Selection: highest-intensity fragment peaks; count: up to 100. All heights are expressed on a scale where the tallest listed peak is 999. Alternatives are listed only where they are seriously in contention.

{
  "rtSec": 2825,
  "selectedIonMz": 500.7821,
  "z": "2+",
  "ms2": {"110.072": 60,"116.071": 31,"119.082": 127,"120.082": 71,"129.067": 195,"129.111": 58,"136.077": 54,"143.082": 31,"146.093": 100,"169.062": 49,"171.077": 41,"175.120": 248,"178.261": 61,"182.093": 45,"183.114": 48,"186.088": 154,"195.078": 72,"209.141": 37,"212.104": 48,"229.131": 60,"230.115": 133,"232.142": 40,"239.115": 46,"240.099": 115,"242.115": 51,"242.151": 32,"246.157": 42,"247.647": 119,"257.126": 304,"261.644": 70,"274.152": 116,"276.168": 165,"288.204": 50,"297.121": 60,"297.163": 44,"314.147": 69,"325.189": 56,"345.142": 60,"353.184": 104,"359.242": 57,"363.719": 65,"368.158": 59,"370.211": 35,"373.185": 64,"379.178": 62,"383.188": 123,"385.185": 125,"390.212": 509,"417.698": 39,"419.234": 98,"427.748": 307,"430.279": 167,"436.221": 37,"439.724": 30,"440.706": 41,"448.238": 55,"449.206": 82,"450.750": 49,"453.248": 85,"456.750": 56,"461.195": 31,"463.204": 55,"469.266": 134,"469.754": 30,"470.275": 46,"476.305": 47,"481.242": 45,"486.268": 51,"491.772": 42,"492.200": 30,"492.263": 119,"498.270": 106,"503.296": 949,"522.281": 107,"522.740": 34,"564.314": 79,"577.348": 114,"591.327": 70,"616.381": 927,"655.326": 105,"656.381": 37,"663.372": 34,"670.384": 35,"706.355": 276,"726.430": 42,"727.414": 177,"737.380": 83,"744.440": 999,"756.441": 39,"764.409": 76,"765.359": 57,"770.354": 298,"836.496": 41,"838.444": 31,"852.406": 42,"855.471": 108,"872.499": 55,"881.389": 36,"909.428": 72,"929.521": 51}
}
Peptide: AGQQLLNTR
Match confidence: secure, 99%
Molecular formula: C41H73N15O14; Precursor mass error: +3.5 ppm; Backbone bonds with an ion: 8 of 8; Precursor neutral mass: 999.550 Da; Residues the ladder does not order: none
Assigned peaks: 129.07 = b2 | 175.12 = y1 | 186.09 = internal GQ | 229.13 = a3 | 239.12 = b3-H2O | 240.10 = b3-NH3 | 242.15 = internal QL | 257.13 = b3 | 276.17 = y2 | 314.15 = internal GQQ | 363.72 = y6-H2O^2+ | 368.16 = b4-NH3 | 370.21 = internal QQL | 373.19 = y3-NH3 | 385.19 = b4 | 390.21 = y3 | 427.75 = y7-H2O^2+ | 456.75 = y8-NH3^2+ | 470.28 = a5 | 481.24 = b5-NH3 | 486.27 = y4-NH3 | 491.77 = prec-H2O^2+ | 498.27 = b5 | 503.30 = y4 | 616.38 = y5 | 726.43 = y6-H2O | 727.41 = y6-NH3 | 744.44 = y6 | 855.47 = y7-NH3 | 872.50 = y7 | 929.52 = y8
Looks chimeric with: VREHAGDC(+57.02)FAAIR (3+), giving 288.20 = y2 | 359.24 = y3 | 430.28 = y4 | 522.28 = b4 | 577.35 = y5 | 737.38 = y6 | 852.41 = y7 | 909.43 = y8

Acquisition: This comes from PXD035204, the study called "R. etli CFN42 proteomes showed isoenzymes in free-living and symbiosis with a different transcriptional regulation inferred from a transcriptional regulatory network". The sample under study is from Rhizobium etli CFN 42. Experimental condition: strain: CFN42; material: bacteroids from root nodules; setting: symbiosis with Phaseolus vulgaris; time: 18 days post-inoculation. The enzyme used for digestion was trypsin. The peptide ions were fragmented by HCD; the mass spectrometer was LTQ.